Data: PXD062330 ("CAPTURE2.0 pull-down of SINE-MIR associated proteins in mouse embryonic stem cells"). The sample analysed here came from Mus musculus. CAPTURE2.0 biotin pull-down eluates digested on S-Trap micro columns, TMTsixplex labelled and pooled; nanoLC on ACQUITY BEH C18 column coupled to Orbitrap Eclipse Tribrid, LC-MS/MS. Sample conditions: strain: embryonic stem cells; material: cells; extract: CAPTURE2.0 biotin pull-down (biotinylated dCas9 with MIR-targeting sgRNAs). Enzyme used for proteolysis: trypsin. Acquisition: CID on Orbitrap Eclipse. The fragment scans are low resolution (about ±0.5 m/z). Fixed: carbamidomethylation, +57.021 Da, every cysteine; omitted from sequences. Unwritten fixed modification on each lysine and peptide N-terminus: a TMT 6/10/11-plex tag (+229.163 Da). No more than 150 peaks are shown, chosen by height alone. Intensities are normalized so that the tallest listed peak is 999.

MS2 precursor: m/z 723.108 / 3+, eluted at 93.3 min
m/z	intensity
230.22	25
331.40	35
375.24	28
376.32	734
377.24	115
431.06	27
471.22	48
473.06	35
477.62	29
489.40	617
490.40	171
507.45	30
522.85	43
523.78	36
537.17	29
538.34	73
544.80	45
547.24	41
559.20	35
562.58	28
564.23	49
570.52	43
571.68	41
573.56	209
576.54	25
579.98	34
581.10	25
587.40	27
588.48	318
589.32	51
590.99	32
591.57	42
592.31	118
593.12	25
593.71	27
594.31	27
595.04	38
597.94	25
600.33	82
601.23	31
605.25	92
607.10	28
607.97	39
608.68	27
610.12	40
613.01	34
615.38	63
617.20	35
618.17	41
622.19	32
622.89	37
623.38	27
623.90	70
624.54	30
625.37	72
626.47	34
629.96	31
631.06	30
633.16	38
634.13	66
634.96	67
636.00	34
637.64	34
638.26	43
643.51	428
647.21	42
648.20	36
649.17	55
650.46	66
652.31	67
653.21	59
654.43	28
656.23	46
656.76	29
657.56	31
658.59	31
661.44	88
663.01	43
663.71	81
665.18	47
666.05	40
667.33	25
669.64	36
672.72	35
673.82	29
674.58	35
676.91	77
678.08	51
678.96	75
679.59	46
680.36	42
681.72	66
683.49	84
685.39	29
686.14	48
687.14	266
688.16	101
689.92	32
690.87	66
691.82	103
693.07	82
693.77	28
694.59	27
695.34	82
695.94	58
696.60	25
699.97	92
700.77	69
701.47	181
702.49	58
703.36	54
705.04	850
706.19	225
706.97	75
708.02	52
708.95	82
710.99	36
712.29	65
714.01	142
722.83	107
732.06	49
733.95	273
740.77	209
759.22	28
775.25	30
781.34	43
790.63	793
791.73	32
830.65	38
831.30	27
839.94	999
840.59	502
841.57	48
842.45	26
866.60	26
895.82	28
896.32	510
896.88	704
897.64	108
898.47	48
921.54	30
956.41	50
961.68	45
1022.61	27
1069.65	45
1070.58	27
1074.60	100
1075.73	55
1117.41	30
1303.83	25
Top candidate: VLSLFDGIATGYLVLK, 90%
Modifications: only the fixed ones
Formula: C98[13C]8H173N19[15N]2O26
Calculated mass: 2166.3070 Da
Neutral mass: 2166.302 Da
Annotated peaks:
b14²⁺: 839.94
b13²⁺: 790.63
y1: 376.32
b15²⁺: 896.88
y2: 489.40
b11-H2O²⁺: 643.51
y3: 588.48
b12²⁺: 733.95
b9²⁺: 573.56
y4: 701.47
y2 isotope: 490.40
y1 isotope: 377.24
b8: 1074.60
y4-H2O: 683.49
y4 isotope: 702.49
y3 isotope: 589.32
b7: 961.68
y6: 921.54
y7: 1022.61
b11: 1303.83